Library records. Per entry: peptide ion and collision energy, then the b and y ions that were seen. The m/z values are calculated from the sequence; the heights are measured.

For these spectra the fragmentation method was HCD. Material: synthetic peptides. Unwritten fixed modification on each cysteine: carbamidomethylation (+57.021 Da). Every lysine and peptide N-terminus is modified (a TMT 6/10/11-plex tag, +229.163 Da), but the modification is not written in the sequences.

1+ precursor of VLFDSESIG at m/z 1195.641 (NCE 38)
329.239 100.0 "b(1)",
442.323 57.0 "b(2)",
589.391 16.0 "b(3)",
704.418 54.0 "b(4)",
791.450 12.0 "b(5)",
920.493 14.0 "b(6)",
1007.525 8.0 "b(7)"

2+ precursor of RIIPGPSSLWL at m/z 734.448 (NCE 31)
132.102 1.0 "y(1)",
318.181 27.0 "y(2)",
383.760 2.0 "b(5)(2+)",
386.271 4.0 "b(1)",
431.265 1.0 "y(3)",
432.287 2.0 "b(6)(2+)",
475.803 6.0 "b(7)(2+)",
499.355 5.0 "b(2)",
519.319 50.0 "b(8)(2+)",
575.861 100.0 "b(9)(2+)",
612.439 33.0 "b(3)",
668.901 63.0 "b(10)(2+)",
702.382 3.0 "y(6)",
709.492 1.0 "b(4)",
766.514 4.0 "b(5)",
856.456 22.0 "y(8)",
950.598 3.0 "b(7)",
969.540 2.0 "y(9)",
1037.630 10.0 "b(8)",
1150.715 40.0 "b(9)",
1336.794 1.0 "b(10)"

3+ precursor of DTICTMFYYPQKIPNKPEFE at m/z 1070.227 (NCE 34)
148.060 3.3 "y(1)",
295.129 5.0 "y(2)",
345.197 36.7 "b(1)",
446.245 30.0 "b(2)",
521.224 10.0 "y(4)",
559.329 28.3 "b(3)",
719.360 18.3 "b(4)",
780.464 6.7 "y(9)(2+)",
820.407 31.7 "b(5)",
844.493 1.7 "y(10)(2+)",
878.482 15.0 "y(5)",
893.019 58.3 "y(11)(2+)",
951.448 43.3 "b(6)",
974.551 11.7 "y(12)(2+)",
992.525 6.7 "y(6)",
1004.010 53.3 "b(12)(2+)",
1056.083 5.0 "y(13)(2+)",
1060.552 35.0 "b(13)(2+)",
1089.578 100.0 "y(7)",
1098.516 46.7 "b(7)",
1129.617 5.0 "y(14)(2+)",
1166.099 5.0 "b(15)(2+)",
1202.662 15.0 "y(8)",
1245.661 1.7 "y(16)(2+)",
1261.579 35.0 "b(8)",
1325.676 5.0 "y(17)(2+)",
1344.729 3.3 "b(16)(2+)",
1424.643 25.0 "b(9)",
1432.742 1.7 "y(19)(2+)",
1785.031 6.7 "y(11)"

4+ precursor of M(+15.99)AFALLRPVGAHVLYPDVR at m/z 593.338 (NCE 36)
175.119 11.0 "y(1)",
243.637 3.0 "y(4)(2+)",
274.187 98.0 "y(2)",
325.169 1.0 "y(5)(2+)",
377.206 1.0 "b(1)",
389.214 2.0 "y(3)",
448.243 1.0 "b(2)",
486.267 22.0 "y(4)",
499.775 1.0 "y(8)(2+)",
503.957 26.0 "b(12)(3+)",
524.812 2.0 "b(7)(2+)",
531.307 1.0 "y(14)(3+)",
536.980 6.0 "b(13)(3+)",
574.674 2.0 "b(14)(3+)",
595.311 1.0 "b(3)",
649.330 27.0 "y(5)",
651.384 8.0 "b(10)(2+)",
666.348 3.0 "b(4)",
686.902 100.0 "b(11)(2+)",
755.432 33.0 "b(12)(2+)",
762.414 44.0 "y(6)",
779.432 2.0 "b(5)",
804.966 4.0 "b(13)(2+)",
861.483 15.0 "y(7)"

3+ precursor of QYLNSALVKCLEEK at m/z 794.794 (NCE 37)
358.229 19.0 "b(1)",
376.276 100.0 "y(1)",
505.318 15.0 "y(2)",
521.292 12.0 "b(2)",
632.870 9.0 "y(6)(2+)",
634.376 17.0 "b(3)",
682.405 8.0 "y(7)(2+)",
738.453 17.0 "b(9)(2+)",
738.947 15.0 "y(8)(2+)",
747.445 7.0 "y(4)",
748.419 12.0 "b(4)",
774.465 9.0 "y(9)(2+)",
817.981 7.0 "y(10)(2+)",
818.468 10.0 "b(10)(2+)",
835.451 8.0 "b(5)",
875.010 15.0 "b(11)(2+)",
906.488 13.0 "b(6)",
907.476 19.0 "y(5)",
931.545 10.0 "y(12)(2+)",
939.532 14.0 "b(12)(2+)",
1004.053 7.0 "b(13)(2+)",
1013.076 18.0 "y(13)(2+)",
1019.572 10.0 "b(7)",
1118.641 8.0 "b(8)",
1264.734 7.0 "y(6)"